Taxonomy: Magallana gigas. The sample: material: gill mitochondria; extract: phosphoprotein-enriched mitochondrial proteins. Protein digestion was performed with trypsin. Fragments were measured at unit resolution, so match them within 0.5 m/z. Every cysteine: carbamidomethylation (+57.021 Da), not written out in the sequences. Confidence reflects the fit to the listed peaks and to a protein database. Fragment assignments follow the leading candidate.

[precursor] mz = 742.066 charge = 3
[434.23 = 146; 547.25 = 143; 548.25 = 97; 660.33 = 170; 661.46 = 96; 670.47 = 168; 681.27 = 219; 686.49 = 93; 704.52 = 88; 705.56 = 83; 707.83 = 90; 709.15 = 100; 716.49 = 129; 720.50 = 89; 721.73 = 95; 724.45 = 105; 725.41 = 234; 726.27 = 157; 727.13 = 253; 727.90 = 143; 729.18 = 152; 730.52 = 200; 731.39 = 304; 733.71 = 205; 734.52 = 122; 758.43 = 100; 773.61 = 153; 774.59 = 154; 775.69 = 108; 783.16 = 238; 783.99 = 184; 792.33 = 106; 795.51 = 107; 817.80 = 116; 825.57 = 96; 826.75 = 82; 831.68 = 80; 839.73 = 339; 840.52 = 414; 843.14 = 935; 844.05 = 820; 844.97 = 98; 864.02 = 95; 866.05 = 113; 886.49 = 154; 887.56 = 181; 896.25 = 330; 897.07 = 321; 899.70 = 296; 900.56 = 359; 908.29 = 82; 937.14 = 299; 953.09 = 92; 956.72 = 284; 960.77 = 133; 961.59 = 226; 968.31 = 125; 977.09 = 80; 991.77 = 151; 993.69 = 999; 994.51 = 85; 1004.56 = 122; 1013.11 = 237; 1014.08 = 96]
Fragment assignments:
y4+	434.23
y5+ or b5+	547.25
y6+	660.33
y6+ iso1	661.46
b7+	758.43
y7+	773.61
b14++	783.16
y15++ or b15++	839.73
y8+	886.49
b16++	896.25
b17++	960.77
b9+	968.31
Candidate: LCSDAPNPLLQELLLLESAK
ID confidence: strong, 90%
Alternative assignments: -
Molecular formula: C98H166N24O32S | Cleavages seen: 7 of 19 | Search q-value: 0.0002 | Precursor neutral mass: 2223.176 Da